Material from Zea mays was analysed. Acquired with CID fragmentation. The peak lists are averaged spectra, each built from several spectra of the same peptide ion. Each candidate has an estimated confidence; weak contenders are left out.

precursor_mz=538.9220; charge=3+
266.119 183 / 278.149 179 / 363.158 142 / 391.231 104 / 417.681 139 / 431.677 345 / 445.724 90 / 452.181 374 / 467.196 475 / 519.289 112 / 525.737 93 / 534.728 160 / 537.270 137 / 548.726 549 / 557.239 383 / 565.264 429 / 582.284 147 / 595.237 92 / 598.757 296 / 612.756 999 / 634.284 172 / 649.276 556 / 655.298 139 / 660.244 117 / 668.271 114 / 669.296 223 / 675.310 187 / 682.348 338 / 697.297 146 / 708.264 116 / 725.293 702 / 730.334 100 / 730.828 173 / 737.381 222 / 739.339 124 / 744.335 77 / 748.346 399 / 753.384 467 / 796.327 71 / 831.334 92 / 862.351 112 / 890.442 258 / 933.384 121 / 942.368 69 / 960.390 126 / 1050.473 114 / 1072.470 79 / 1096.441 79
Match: HQADIC(cam)HAYQIMK
Certainty: 99%
Elemental formula: C69H107N21O20S2
Order taken from the database: A3-D4, M12-K13
Matched peaks: 266.119: b2 | 278.149: y2 | 363.158: int AYQ | 391.231: y3 | 431.677: b7++ | 445.724: y7++ | 452.181: b4 | 467.196: b8++ | 519.289: y4 | 525.737: y8++ | 537.270: a5 | 548.726: b9++ | 565.264: b5 | 582.284: y9++ | 612.756: b10++ | 669.296: b11++ | 675.310: y11++ | 682.348: y5 | 697.297: a6 | 708.264: b6-NH3 | 725.293: b6 | 730.334: y12-H2O++ | 730.828: y12-NH3++ | 739.339: y12++ | 753.384: y6 | 862.351: b7 | 890.442: y7 | 933.384: b8 | 1050.473: y8 | 1096.441: b9